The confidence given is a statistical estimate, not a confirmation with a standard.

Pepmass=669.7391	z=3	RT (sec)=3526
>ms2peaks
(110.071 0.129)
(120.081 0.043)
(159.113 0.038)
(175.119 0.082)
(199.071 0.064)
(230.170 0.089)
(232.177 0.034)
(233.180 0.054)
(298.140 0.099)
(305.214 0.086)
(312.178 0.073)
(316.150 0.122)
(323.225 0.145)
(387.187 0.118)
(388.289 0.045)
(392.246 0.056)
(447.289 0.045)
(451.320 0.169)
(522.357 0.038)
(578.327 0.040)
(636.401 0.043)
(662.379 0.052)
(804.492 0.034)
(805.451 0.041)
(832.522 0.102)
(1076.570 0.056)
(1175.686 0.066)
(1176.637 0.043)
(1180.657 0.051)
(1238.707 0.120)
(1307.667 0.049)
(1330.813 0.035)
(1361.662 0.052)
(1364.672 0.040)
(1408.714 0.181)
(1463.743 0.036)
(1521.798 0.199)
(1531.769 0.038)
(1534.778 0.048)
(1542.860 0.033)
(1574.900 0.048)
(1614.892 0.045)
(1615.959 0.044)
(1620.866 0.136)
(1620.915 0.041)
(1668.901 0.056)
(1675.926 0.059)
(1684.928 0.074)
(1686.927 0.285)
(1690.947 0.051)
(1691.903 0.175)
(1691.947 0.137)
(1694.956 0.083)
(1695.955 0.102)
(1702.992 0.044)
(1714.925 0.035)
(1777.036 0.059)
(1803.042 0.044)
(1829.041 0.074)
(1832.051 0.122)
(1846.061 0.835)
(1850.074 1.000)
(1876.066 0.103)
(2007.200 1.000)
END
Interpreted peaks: 305.214 tag ion; 392.246 b1; 451.320 y1; 522.357 y2; 578.327 b2; 636.401 y3; 805.451 b4; 832.522 y5; 1175.686 b7; 1330.813 y9; 1615.959 y11; 2007.200 precursor
Candidate: [TMTpro]-SWVQTLRPVNAK[TMTpro] - 90%
PTMs: a TMTpro tag on the N-terminus and a TMTpro tag on K12 | Elemental formula: C79[13C]14H153N21[15N]4O23 | Precursor mass error: +1.6 ppm | Source protein: Tripeptidyl-peptidase 2 (Tpp2, Q64560) | Position in protein: 792-803 | Measured neutral mass: 2006.195 Da | Order not fixed by the main ion series: T5-R7, P8-V9

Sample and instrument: The material is from Rattus norvegicus. Experimental condition: material: hippocampus; time: aged (70 weeks old at start); tmt mix: ethanol gavage and water gavage rats; fraction: 23. Proteolysis: trypsin. Instrument for these spectra: Q Exactive HF.